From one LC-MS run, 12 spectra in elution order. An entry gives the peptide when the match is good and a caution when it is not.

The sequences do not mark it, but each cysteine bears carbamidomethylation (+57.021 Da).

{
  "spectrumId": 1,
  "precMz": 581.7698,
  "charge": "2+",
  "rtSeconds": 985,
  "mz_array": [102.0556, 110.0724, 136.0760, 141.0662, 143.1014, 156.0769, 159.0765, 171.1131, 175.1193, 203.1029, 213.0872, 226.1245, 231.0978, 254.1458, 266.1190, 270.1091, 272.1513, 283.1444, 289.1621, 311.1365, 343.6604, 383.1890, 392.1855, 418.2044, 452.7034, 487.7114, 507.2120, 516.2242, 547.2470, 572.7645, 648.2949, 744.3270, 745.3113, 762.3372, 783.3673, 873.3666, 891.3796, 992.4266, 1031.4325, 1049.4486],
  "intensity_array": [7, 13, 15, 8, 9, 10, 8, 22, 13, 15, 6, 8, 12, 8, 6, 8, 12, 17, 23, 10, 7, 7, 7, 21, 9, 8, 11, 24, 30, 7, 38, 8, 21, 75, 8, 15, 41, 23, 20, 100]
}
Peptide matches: {"IGTENTEENR": "near certain, 99%"}
Error: -1.0 ppm
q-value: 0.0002
Precursor neutral mass: 1161.525 Da
Order not shown by the fragments: none
Ion assignments:
1049.4486: y9
762.3372: y6
891.3796: y7
648.2949: y5
547.2470: y4
516.2242: y9-H2O²⁺
992.4266: y8
289.1621: y2
171.1131: b2
418.2044: y3
745.3113: y6-NH3
1031.4325: y9-H2O
203.1029: int. TE-CO
873.3666: y7-H2O
175.1193: y1
231.0978: int. TE
159.0765: int. GT
487.7114: y8-H2O²⁺
744.3270: y6-H2O
141.0662: int. GT-H2O
102.0556: E immonium
572.7645: precursor-H2O²⁺
383.1890: b4-H2O
213.0872: int. TE-H2O

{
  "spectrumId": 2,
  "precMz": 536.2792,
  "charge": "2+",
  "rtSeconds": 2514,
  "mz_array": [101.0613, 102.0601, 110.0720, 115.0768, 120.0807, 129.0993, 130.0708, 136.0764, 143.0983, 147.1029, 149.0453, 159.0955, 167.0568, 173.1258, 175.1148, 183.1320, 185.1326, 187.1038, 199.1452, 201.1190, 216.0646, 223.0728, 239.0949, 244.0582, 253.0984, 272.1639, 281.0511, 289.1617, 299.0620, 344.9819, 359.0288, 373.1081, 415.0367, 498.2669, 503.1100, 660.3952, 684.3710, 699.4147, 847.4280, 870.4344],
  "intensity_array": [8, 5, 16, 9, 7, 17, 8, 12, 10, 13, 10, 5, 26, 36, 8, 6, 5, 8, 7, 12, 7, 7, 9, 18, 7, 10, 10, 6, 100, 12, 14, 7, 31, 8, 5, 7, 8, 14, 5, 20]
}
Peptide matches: {"SIGESVPEPR via the M+1 peak": "likely, 75%"}
Precursor neutral mass: 1070.544 Da (M+1 peak)
Ion assignments:
173.1258: a2
870.4344: y8
498.2669: y4
684.3710: y6

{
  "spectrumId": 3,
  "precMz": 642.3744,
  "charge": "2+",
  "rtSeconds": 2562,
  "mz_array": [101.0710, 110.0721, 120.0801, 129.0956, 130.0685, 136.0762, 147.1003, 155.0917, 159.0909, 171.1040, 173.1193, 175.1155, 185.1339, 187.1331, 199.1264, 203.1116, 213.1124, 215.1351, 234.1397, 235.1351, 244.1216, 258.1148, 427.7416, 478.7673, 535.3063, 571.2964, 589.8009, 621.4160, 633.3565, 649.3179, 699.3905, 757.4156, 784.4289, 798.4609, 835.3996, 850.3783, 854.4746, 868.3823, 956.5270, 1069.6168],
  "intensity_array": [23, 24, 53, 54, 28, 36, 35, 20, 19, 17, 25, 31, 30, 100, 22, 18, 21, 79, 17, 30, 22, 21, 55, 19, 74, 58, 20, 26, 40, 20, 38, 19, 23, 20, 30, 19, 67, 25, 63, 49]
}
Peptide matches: {"TILGTVKPNANR": "near certain, 99%"}
Error: -1.2 ppm
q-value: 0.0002
Precursor neutral mass: 1282.734 Da
Order not shown by the fragments: T1-I2, G4-T5, P8-N11
Ion assignments:
215.1351: b2
535.3063: y10²⁺
956.5270: y9
571.2964: y5
1069.6168: y10
699.3905: y6
175.1155: y1
798.4609: y7
478.7673: y9²⁺

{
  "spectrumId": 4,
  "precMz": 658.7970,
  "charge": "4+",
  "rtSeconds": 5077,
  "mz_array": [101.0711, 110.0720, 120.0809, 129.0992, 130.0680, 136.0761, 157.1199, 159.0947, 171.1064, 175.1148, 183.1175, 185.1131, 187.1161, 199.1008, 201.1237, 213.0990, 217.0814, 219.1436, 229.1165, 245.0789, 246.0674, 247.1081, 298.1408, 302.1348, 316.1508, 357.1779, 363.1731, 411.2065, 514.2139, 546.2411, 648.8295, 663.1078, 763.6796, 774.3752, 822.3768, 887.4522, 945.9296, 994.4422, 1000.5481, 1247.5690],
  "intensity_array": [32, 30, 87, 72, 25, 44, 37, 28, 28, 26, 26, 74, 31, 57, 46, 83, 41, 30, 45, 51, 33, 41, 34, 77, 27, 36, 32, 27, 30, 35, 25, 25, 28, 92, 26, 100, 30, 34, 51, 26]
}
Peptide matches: {"IDDPTDSKPEDWDKPEHIPDPDA": "toss-up, 60%"}
Precursor neutral mass: 2631.159 Da
Ion assignments:
302.1348: y3
201.1237: a2
229.1165: b2
994.4422: b17-H2O²⁺
514.2139: y5
110.0720: H immonium
159.0947: W immonium
763.6796: y20³⁺
316.1508: a3

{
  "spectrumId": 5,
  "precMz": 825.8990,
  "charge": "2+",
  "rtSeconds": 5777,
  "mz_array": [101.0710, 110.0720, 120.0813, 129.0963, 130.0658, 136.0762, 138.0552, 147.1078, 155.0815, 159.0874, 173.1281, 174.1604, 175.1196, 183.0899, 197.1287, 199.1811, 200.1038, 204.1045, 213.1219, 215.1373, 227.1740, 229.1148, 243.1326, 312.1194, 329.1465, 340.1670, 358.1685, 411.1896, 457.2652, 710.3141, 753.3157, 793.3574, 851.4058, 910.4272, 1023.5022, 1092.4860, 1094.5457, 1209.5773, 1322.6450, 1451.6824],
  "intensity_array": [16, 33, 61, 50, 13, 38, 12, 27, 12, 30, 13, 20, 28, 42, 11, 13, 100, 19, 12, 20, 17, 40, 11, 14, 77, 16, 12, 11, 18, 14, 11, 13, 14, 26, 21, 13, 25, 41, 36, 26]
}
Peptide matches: {"AQELDALDNSHPIEV": "near certain, 99%"}
Error: -3.8 ppm
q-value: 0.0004
Precursor neutral mass: 1649.783 Da
Order not shown by the fragments: A1-Q2, D8-H11, P12-V15
Ion assignments:
200.1038: b2
329.1465: b3
1209.5773: y11
229.1148: y2-H2O
1322.6450: y12
110.0720: H immonium
910.4272: y8
1451.6824: y13
1094.5457: y10
1023.5022: y9
215.1373: int. EL-CO
457.2652: y4
101.0710: Q immonium
312.1194: b3-NH3
243.1326: int. EL

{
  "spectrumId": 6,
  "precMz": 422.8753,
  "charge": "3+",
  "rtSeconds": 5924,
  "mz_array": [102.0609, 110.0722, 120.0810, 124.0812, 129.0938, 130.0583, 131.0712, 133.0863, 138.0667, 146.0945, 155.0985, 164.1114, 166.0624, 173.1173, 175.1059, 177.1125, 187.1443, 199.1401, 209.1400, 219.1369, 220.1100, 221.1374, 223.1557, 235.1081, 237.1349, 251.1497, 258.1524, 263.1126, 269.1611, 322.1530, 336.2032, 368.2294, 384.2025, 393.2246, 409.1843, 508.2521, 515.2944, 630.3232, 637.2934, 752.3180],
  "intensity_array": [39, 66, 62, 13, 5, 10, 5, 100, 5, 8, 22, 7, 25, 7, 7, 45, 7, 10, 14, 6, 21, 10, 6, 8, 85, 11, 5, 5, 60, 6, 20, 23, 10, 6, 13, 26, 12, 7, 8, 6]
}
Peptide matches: {"VHVGDEDFVHL": "near certain, 99%"}
Error: +0.0 ppm
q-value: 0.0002
Precursor neutral mass: 1265.604 Da
Order not shown by the fragments: V1-H2, H10-L11
Ion assignments:
237.1349: b2
110.0722: H immonium
120.0810: F immonium
269.1611: y2
508.2521: b5
368.2294: y3
336.2032: b3
209.1400: a2
409.1843: int. HVGD
515.2944: y4
251.1497: y2-H2O
384.2025: int. FVH
637.2934: b6
630.3232: y5
752.3180: b7
393.2246: b4
258.1524: y4²⁺

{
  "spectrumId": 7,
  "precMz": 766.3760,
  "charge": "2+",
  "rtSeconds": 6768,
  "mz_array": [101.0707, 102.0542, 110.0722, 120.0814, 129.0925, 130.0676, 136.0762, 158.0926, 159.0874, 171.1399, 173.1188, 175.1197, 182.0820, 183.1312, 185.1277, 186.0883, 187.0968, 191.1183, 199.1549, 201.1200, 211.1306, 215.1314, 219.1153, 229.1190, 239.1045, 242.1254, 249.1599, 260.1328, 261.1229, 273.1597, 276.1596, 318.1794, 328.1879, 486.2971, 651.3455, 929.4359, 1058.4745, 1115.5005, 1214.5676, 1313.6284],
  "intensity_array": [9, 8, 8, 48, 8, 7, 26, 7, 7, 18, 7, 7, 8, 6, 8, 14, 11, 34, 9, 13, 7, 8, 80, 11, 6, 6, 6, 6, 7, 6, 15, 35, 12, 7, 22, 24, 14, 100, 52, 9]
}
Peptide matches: {"AFVVGEYDFVETR": "near certain, 99%"}
Error: +1.3 ppm
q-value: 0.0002
Precursor neutral mass: 1530.737 Da
Order not shown by the fragments: A1-F2, Y7-D8, F9-T12
Ion assignments:
1115.5005: y9
219.1153: b2
1214.5676: y10
120.0814: F immonium
318.1794: b3
191.1183: a2
136.0762: Y immonium
929.4359: y7
651.3455: y5
1058.4745: y8
229.1190: int. VE
1313.6284: y11
102.0542: E immonium
158.0926: y1-NH3
175.1197: y1

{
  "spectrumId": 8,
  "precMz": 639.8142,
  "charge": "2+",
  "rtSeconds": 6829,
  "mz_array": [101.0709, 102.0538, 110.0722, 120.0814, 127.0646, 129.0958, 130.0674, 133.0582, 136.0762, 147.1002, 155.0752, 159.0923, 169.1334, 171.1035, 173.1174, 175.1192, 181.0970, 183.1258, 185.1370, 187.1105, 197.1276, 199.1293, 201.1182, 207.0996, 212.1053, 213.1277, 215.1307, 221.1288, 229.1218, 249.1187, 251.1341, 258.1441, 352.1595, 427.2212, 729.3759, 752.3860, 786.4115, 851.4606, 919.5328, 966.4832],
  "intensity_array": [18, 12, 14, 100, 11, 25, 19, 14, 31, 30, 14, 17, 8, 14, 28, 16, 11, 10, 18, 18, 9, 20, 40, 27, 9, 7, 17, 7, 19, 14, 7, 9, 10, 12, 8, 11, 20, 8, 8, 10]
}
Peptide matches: {"GNPTVEVDLFTS": "toss-up, 55%"}
Precursor neutral mass: 1277.614 Da
Ion assignments:
120.0814: F immonium
207.0996: y2
102.0538: E immonium
352.1595: b4-H2O

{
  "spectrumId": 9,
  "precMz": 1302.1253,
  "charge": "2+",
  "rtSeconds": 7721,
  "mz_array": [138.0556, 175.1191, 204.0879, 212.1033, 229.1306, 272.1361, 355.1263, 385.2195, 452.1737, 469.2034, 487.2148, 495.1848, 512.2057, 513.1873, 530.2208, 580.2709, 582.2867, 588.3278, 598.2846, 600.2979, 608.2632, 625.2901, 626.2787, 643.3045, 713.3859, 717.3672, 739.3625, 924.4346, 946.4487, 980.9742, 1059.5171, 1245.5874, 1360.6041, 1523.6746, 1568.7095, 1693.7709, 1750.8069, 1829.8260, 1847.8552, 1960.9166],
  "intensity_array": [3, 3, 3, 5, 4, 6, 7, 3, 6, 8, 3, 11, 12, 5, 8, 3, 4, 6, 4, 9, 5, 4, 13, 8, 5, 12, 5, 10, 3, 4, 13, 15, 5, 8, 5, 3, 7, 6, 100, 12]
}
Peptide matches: {"EEN[+0.9840]RIIPGGIYDADLNDEWVQR": "very likely, 90%"}
Error: +2.3 ppm
Precursor neutral mass: 2602.236 Da
Order not shown by the fragments: E1-R4, G9-I10, A13-D14, L15-D17, W19-Q21
Ion assignments:
1847.8552: y16
1245.5874: y10
1059.5171: y8
626.2787: b5-NH3
512.2057: b4-H2O
717.3672: y5
924.4346: y16²⁺
643.3045: b5
530.2208: b4
1523.6746: y12
1750.8069: y15
272.1361: int. N[+0.9840]R
588.3278: y4
739.3625: b6-NH3
212.1033: int. PGG
1360.6041: y11
625.2901: b5-H2O
980.9742: y17²⁺
1693.7709: y14
385.2195: y3-NH3
175.1191: y1

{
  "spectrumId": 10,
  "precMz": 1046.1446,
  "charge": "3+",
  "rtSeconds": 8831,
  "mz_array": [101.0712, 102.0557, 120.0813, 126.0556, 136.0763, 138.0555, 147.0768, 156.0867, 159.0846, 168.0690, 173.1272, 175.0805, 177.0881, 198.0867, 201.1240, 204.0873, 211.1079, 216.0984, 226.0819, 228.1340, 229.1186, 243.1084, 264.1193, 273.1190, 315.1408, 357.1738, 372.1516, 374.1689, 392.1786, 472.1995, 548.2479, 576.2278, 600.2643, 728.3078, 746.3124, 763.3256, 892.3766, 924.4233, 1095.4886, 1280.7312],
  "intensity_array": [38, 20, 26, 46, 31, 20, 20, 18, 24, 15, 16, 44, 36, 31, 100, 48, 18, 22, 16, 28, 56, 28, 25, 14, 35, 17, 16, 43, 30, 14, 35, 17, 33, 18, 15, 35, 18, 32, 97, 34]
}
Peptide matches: {"DIENQYETQITQIEHEVSSSGQEVQSSA": "very likely, 90%"}
Error: +0.1 ppm
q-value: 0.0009
Precursor neutral mass: 3135.412 Da
Order not shown by the fragments: D1-I2, E3-N4, T8-V24, S27-A28
Ion assignments:
201.1240: a2
229.1186: b2
374.1689: y4-H2O
101.0712: Q immonium
177.0881: y2
763.3256: b6
600.2643: b5
136.0763: Y immonium
392.1786: y4
264.1193: y3
102.0557: E immonium
892.3766: b7
211.1079: b2-H2O
372.1516: int. ENQ
273.1190: int. SGQ
472.1995: b4

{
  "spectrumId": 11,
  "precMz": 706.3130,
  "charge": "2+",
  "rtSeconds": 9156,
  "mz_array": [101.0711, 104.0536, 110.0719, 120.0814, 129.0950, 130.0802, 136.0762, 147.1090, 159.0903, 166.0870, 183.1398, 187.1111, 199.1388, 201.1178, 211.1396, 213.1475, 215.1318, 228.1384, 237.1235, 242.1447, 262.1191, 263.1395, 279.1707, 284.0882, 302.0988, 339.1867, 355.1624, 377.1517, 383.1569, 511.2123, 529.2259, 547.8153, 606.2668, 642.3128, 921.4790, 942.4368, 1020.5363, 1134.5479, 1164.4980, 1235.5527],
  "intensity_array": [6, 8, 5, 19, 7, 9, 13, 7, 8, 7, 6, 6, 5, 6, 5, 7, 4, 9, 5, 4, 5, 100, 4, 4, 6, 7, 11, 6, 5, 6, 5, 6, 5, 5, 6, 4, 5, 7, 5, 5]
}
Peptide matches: {"EGDVQLNFDMPF": "very likely, 90%"}
Error: -0.8 ppm
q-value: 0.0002
Precursor neutral mass: 1410.611 Da
Order not shown by the fragments: E1-D3, V4-Q5, N7-M10
Ion assignments:
263.1395: y2
120.0814: F immonium
104.0536: M immonium
166.0870: y1
302.0988: b3
101.0711: Q immonium
511.2123: b5-H2O
383.1569: b4-H2O
642.3128: b6
262.1191: int. NF
529.2259: b5
284.0882: b3-H2O

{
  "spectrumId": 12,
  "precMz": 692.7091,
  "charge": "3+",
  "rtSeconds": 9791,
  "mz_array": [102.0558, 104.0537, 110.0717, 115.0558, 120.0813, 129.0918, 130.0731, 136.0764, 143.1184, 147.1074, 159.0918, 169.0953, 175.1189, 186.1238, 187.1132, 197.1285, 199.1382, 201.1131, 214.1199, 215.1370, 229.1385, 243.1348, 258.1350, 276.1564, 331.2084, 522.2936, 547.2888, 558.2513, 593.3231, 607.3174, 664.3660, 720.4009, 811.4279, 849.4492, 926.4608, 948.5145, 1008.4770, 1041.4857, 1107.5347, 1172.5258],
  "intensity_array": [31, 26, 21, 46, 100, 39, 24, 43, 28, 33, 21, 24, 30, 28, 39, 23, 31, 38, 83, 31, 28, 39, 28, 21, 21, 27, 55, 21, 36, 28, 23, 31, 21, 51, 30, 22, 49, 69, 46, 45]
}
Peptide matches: {"HIADLAGNSEVILPVPAFNV": "toss-up, 55%"}
Precursor neutral mass: 2075.105 Da
Ion assignments:
120.0813: F immonium
214.1199: y2-H2O
547.2888: y5
849.4492: b17²⁺
1008.4770: b10
1107.5347: b11
102.0558: E immonium
110.0717: H immonium

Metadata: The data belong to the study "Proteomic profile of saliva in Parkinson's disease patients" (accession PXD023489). This sample is of Homo sapiens origin. The study asks whether the salivary proteome differs between Parkinson's disease patients and age- and sex-matched healthy controls, as a potential source of biomarkers. Saliva from 24 patients and 15 controls was analysed by label-free LC-MS/MS, and upstream regulators were predicted. Saliva in urea buffer, reduced with TCEP, alkylated with IAA, SP3 bead cleanup, trypsin/Lys-C digestion; nanoAcquity BEH C18 nanoLC (160 min gradient) coupled to Q Exactive, data-dependent top-12, label-free. Sample details: material: saliva. For digestion, trypsin was used. Instrument = Q Exactive.